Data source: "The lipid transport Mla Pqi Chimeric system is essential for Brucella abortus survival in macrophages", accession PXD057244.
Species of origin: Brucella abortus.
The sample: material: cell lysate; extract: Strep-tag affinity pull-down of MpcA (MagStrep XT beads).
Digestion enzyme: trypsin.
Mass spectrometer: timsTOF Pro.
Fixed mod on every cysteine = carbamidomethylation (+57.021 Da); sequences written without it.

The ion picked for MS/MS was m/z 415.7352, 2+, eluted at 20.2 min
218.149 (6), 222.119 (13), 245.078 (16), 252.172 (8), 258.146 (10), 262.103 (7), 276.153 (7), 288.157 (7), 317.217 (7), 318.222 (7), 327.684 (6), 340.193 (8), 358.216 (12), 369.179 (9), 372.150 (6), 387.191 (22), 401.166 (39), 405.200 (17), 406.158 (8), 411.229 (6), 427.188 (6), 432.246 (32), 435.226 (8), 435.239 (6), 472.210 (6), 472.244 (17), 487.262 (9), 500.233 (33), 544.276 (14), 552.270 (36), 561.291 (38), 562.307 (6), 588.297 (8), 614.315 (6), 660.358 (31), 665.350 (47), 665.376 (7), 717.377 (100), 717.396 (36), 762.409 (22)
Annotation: 218.149 [y2 +AK]; 317.217 [y3 +V]; 432.246 [y4 +D]; 561.291 [y5 +E]; 660.358 [y6 +V]; 717.377 [y7 +G]; 252.172 [b3-H2O]; 401.166 [int(GVED)]
Sequence: LGVEDVAK
Match confidence: 99%
Alternative assignments: nothing close
Elemental formula: C36H63N9O13
Calculated monoisotopic mass: 829.4545 Da
Precursor mass error: +1.6 ppm
Explained intensity: 38%
Backbone bonds with an ion: 6 of 7
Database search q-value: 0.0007
Neutral mass: 829.456 Da
Stretches of unproven order: A7-K8